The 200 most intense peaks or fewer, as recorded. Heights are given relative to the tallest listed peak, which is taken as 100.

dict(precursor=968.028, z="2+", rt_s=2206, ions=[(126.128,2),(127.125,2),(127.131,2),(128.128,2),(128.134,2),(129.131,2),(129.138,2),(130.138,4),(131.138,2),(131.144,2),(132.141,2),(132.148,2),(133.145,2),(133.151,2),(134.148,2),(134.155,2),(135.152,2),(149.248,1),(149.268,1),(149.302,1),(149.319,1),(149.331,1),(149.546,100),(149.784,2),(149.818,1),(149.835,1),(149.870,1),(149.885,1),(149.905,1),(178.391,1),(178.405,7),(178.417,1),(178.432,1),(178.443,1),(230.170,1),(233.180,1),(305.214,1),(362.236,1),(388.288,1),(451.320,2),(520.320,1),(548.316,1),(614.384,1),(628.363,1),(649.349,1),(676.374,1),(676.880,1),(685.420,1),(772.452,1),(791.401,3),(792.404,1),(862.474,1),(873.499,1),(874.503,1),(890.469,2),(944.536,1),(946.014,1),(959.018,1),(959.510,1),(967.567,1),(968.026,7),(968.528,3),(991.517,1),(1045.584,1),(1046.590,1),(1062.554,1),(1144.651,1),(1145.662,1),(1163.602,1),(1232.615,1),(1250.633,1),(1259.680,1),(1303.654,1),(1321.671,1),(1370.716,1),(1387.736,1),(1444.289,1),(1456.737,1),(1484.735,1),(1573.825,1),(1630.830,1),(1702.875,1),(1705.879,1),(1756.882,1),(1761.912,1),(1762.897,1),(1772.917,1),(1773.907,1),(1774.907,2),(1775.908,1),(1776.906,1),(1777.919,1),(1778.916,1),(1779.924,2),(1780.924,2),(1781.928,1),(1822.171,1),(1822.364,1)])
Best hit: (tmtpro)-GWQDVTATSAYK(tmtpro) 0.90
Modifications: a TMTpro tag on the N-terminus and a TMTpro tag on K12
Elemental formula: C75[13C]14H137N17[15N]4O26
Monoisotopic mass: 1934.0395 Da
Share of listed intensity explained: 35%
Bonds covered: 11 of 11
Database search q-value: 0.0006
From protein: Tumor protein D52 (TPD52, P55327)
Residues: 126-137
Labelled peaks: 126.128 -> tag reporter; 127.125 -> tag reporter; 127.131 -> tag reporter; 128.128 -> tag reporter; 128.134 -> tag reporter; 129.131 -> tag reporter; 129.138 -> tag reporter; 130.138 -> tag reporter; 131.138 -> tag reporter; 131.144 -> tag reporter; 132.141 -> tag reporter; 132.148 -> tag reporter; 133.145 -> tag reporter; 133.151 -> tag reporter; 134.148 -> tag reporter; 134.155 -> tag reporter; 135.152 -> tag reporter; 305.214 -> whole tag; 362.236 -> b1; 451.320 -> y1; 520.320 -> a2; 548.316 -> b2; 614.384 -> y2; 676.374 -> b3; 685.420 -> y3; 772.452 -> y4; 791.401 -> b4; 792.404 -> b4 isotope; 862.474 -> a5; 873.499 -> y5; 874.503 -> y5 isotope; 890.469 -> b5; 944.536 -> y6; 959.018 -> precursor-H2O^2+; 968.026 -> precursor^2+; 968.528 -> precursor^2+ isotope; 991.517 -> b6; 1045.584 -> y7; 1046.590 -> y7 isotope; 1062.554 -> b7; 1144.651 -> y8; 1145.662 -> y8 isotope; 1163.602 -> b8; 1232.615 -> b9-H2O; 1250.633 -> b9; 1259.680 -> y9; 1303.654 -> b10-H2O; 1321.671 -> b10; 1370.716 -> y10-NH3; 1387.736 -> y10; 1456.737 -> a11; 1484.735 -> b11; 1573.825 -> y11

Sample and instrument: Derived from Homo sapiens. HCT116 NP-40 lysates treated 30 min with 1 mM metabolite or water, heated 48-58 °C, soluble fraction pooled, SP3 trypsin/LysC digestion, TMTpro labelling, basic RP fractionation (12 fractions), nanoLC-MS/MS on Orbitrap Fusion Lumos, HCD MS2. Experimental condition: strain: HCT116; material: cell lysate; extract: soluble fraction after 48-58 °C heat gradient; multiplexed treatments: water control, O-acetyl-ADP-ribose, ADP-ribose, nicotinamide, NAD, AMP (1 mM each). The proteins were cleaved with trypsin. Tandem mass spectra were obtained on Orbitrap Fusion Lumos by means of HCD fragmentation.